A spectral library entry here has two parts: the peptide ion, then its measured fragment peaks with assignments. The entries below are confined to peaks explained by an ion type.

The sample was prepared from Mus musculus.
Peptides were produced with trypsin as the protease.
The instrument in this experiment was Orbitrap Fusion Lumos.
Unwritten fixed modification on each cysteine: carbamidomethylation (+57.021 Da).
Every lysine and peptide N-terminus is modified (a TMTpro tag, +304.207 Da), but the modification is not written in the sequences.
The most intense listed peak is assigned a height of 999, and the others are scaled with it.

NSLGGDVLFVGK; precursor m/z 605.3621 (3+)
120.081	564	immonium F
230.078	112	internal GGD
305.217	75	intact tag
419.262	126	b1+
451.323	274	y1+
506.290	190	b2+
508.344	586	y2+
607.413	297	y3+
619.377	206	b3+
754.484	129	y4+
848.446	999	b6+
947.517	285	b7+
1060.598	118	b8+
Certainty: 99%

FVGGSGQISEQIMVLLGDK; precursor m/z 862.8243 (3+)
101.071	161	immonium Q
120.082	266	immonium F
305.216	174	intact tag
345.142	227	internal SEQ
451.322	389	y1+
452.286	229	b1+
551.358	315	b2+
566.354	264	y2+
608.379	123	b3+
623.373	861	y3+
665.395	155	b4+
736.455	260	y4+
752.422	260	b5+
809.454	126	b6+
849.545	144	y5+
909.510	127	y14-NH3++
937.508	999	b7+
1050.601	436	b8+
1266.676	161	b10+
Certainty: 99%

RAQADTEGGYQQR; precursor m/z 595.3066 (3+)
101.072	462	immonium Q
112.087	252	immonium R-NH3
136.076	999	immonium Y
158.094	286	y1-NH3+
175.120	904	y1+
286.152	213	y2-NH3+
303.177	141	y2+
423.743	528	b5++
515.328	141	b2-NH3+
643.393	271	b3-NH3+
651.314	124	y5+
708.348	595	y6+
837.385	285	y7+
938.434	779	y8+
1124.493	235	y10+
1323.577	173	y12+
Certainty: 99%

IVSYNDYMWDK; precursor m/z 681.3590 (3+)
104.054	114	immonium M
136.076	999	immonium Y
159.092	353	immonium W
305.217	102	intact tag
368.207	48	y3-NH3++
390.308	133	a1+
418.302	380	b1+
451.324	404	y1+
517.369	299	b2+
566.350	358	y2+
586.391	134	b3-H2O+
604.404	278	b3+
752.425	262	y3+
767.470	96	b4+
881.515	84	b5+
883.472	62	y4+
996.537	377	b6+
Certainty: 99%